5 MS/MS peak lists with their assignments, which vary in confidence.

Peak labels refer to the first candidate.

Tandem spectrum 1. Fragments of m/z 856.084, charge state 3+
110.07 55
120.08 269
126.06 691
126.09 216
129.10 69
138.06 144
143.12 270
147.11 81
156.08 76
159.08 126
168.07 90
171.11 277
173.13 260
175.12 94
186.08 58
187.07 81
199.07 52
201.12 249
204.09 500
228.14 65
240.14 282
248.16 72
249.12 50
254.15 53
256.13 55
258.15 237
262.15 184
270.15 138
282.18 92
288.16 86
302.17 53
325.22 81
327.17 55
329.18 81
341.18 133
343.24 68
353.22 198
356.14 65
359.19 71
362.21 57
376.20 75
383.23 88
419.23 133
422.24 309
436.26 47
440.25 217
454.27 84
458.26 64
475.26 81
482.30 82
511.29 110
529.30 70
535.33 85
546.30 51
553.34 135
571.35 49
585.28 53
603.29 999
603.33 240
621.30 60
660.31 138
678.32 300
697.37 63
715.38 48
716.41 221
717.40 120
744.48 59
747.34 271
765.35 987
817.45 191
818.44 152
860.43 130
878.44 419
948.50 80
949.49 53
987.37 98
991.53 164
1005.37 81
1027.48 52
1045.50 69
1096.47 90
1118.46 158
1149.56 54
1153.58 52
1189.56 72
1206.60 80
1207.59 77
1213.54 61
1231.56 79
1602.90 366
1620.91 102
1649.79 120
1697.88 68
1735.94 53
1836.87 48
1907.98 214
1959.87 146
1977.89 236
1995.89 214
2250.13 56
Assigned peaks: 156.08 (y1) | 1153.58 (y10) | 1697.88 (y16) | 187.07 (b2) | 1149.56 (b22^2+) | 159.08 (a2) | 110.07 (Imm-H) | 120.08 (Imm-F)
Proposed peptide: GEFTGTYITAVTATSNEIKESPLH (very low, 30%) or SMYENRPMSPSPASGLSKGERER (very low, 20%)

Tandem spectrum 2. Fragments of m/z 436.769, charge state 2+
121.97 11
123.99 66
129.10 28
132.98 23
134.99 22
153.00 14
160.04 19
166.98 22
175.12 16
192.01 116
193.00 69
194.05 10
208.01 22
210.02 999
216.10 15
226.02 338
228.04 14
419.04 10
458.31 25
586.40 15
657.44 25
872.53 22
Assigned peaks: 175.12 (y1) | 458.31 (y4) | 586.40 (y5) | 657.44 (y6) | 216.10 (b2) | 872.53 (parent)
Proposed peptide: TNAKVALR (high, 85%)
Protein: Acetyl-CoA carboxylase 1 (ACACA, Q13085); Protein positions: 1073-1080; Cleavage: one end was not made by the enzyme; Order not fixed by the main ion series: T1-N2, V5-L7

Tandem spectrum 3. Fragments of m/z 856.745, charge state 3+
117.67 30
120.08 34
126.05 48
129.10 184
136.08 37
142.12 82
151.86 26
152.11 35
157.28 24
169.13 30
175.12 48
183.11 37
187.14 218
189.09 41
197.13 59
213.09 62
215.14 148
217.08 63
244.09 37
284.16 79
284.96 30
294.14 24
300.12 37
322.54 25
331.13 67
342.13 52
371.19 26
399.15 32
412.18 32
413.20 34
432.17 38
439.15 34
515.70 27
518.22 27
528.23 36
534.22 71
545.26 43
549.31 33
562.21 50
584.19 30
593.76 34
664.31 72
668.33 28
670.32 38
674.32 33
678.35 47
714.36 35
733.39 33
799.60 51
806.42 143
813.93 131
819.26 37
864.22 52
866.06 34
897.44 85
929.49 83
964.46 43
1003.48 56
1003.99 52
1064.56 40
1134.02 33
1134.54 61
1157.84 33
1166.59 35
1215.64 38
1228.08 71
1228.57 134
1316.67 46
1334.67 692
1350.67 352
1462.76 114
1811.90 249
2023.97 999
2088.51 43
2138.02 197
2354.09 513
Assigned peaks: 175.12 (y1) | 549.31 (y4) | 678.35 (y5) | 806.42 (y6) | 1334.67 (y12) | 1462.76 (y13) | 2023.97 (y18) | 2138.02 (y19) | 2354.09 (y21) | 215.14 (b2) | 545.26 (b5) | 1316.67 (y12-18) | 1003.48 (y18-18^2+) | 197.13 (b2-18) | 284.16 (b3-18) | 413.20 (b4-18) | 528.23 (b5-17) | 187.14 (a2) | 189.09 (int(TS)) | 217.08 (int(SE)) | 244.09 (int(EN)) | 331.13 (int(SEN)) | 371.19 (int(QEL)) | 432.17 (int(TSEN)) | 562.21 (int(P[Oxidation]DEGF)) | 120.08 (Imm-F)
Proposed peptide: ITSENP[Oxidation]DEGFKPSSGTVQELNFR (low, 60%)

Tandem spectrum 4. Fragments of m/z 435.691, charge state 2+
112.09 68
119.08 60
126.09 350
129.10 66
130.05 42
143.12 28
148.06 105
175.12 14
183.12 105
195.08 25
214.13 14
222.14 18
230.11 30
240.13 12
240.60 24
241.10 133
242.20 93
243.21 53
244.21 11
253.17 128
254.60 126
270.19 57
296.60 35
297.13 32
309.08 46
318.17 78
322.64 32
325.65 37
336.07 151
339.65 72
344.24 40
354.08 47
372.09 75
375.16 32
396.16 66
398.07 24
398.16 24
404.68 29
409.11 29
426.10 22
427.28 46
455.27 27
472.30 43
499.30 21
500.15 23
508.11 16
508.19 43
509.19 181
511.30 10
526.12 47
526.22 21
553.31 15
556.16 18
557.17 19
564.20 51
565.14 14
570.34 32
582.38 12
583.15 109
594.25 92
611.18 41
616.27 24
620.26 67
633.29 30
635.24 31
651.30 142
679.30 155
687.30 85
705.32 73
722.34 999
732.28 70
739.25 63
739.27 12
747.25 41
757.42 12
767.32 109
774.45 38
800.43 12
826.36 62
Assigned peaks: no ion series assigned
Proposed peptide: unidentified

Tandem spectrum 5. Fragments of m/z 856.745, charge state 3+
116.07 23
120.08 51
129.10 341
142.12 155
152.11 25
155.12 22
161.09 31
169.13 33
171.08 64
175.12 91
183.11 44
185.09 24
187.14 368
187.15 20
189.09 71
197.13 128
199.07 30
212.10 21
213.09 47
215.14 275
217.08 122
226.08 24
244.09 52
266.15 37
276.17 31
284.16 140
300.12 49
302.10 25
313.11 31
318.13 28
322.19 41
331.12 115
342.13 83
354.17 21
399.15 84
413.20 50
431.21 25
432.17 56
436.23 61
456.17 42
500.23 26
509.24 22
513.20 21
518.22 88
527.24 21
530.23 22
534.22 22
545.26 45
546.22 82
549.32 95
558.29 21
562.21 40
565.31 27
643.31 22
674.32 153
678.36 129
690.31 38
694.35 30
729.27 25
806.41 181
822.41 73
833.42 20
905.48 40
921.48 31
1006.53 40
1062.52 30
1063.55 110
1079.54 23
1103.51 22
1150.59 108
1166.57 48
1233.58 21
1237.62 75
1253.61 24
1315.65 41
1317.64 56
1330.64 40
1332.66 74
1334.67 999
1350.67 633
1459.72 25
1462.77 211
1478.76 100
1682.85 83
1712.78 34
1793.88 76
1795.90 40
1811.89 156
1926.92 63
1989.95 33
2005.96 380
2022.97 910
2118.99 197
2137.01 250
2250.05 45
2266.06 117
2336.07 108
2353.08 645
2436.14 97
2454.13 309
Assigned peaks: 175.12 (y1) | 322.19 (y2) | 436.23 (y3) | 549.32 (y4) | 678.36 (y5) | 806.41 (y6) | 905.48 (y7) | 1006.53 (y8) | 1063.55 (y9) | 1150.59 (y10) | 1237.62 (y11) | 1350.67 (y12) | 1478.76 (y13) | 1682.85 (y15) | 1811.89 (y16) | 1926.92 (y17) | 215.14 (b2) | 431.21 (b4) | 545.26 (b5) | 1332.66 (y12-18) | 833.42 (y15-17^2+) | 1793.88 (y16-18) | 2005.96 (y18-18) | 2250.05 (y20-17) | 2336.07 (y21-18) | 197.13 (b2-18) | 284.16 (b3-18) | 413.20 (b4-18) | 527.24 (b5-18) | 187.14 (a2) | 300.12 (int(TSE-18)) | 302.10 (int(DEG)) | 313.11 (int(SEN-18)) | 318.13 (int(TSE)) | 331.12 (int(SEN)) | 342.13 (int(PDE)) | 399.15 (int(PDEG)) | 432.17 (int(TSEN)) | 456.17 (int(ENPD)) | 546.22 (int(PDEGF)) | 674.32 (int(PDEGFK)) | 120.08 (Imm-F)
Proposed peptide: ITSENPDEGFKP[Oxidation]SSGTVQELNFR (moderate, 70%)

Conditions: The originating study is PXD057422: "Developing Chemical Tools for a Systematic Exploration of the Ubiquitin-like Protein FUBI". Organism of origin: Homo sapiens. The peptides come from proteins digested with trypsin. For these measurements the instrument was Orbitrap Exploris 480. These are deconvoluted peaks, so an ion of higher charge, the precursor included, can appear at its 1+ m/z.